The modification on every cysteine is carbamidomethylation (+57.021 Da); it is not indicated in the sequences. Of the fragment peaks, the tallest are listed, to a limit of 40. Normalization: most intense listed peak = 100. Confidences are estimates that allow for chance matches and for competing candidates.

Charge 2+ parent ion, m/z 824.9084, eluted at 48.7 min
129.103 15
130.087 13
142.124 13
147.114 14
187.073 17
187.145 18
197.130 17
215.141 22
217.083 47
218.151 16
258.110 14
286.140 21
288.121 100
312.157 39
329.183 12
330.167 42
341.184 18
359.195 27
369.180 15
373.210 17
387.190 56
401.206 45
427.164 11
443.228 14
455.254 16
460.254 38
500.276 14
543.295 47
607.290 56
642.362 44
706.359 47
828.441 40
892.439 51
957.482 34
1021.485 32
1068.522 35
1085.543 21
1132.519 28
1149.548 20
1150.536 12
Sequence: ITDAVQEWVM[Oxidation]NQAK, 99%
Modified residues: oxidation on M10 | Theoretical neutral mass: 1647.7927 Da | Taxon: Homo sapiens
Labelled peaks: {"y_1-H2O": 129.103, "y_1-NH3": 130.087, "y_1": 147.114, "internal DA": 187.073, "a_2": 187.145, "b_2-H2O": 197.130, "b_2": 215.141, "internal TD": 217.083, "y_2": 218.151, "internal QE": 258.110, "internal DAV": 286.140, "internal TDA": 288.121, "b_3-H2O": 312.157, "y_3-NH3": 329.183, "b_3": 330.167, "a_4": 373.210, "internal TDAV": 387.190, "b_4": 401.206, "y_4-NH3": 443.228, "y_4": 460.254, "b_5": 500.276, "y_5-CH4SO": 543.295, "y_5": 607.290, "y_6-CH4SO": 642.362, "y_6": 706.359, "y_7-CH4SO": 828.441, "y_7": 892.439, "y_8-CH4SO": 957.482, "y_8": 1021.485, "y_9-CH4SO": 1085.543, "y_9-NH3": 1132.519, "y_9": 1149.548}

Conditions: Origin (species): Homo sapiens. Ion dissociation was performed by HCD.